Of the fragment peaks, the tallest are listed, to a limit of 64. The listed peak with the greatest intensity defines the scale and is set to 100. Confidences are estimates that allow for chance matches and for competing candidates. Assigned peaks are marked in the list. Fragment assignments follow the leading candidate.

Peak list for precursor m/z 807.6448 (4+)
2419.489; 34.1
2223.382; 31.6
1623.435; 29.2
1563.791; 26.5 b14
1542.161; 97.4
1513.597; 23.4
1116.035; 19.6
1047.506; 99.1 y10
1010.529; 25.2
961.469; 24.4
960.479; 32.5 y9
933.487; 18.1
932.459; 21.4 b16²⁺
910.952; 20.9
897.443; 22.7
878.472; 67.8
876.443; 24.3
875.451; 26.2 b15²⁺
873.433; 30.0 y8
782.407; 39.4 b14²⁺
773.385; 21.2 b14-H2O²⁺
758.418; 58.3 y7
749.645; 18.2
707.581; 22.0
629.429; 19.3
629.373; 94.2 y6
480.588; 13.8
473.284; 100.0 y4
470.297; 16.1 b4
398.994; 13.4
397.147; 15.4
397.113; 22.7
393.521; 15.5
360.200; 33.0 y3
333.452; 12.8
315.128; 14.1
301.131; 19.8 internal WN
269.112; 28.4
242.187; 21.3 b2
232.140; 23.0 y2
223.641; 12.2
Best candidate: LKEVSVDKFETEGTWNVSMSSDEGVIQGR
How sure: probable
Theoretical neutral mass: 3226.5452 Da
Mass error: +1.5 ppm
Bonds covered: 13 of 28
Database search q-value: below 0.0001
Observed mass: 3226.550 Da
Residues whose order the peaks leave open: L1-K2, E3-V4, S5-T14, V17-M19, G24-V25, G28-R29

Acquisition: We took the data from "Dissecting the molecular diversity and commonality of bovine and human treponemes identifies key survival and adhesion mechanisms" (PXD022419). The sample: organism: Treponema phagedenis; material: cell pellet. The protease used was trypsin. The data come from Q Exactive.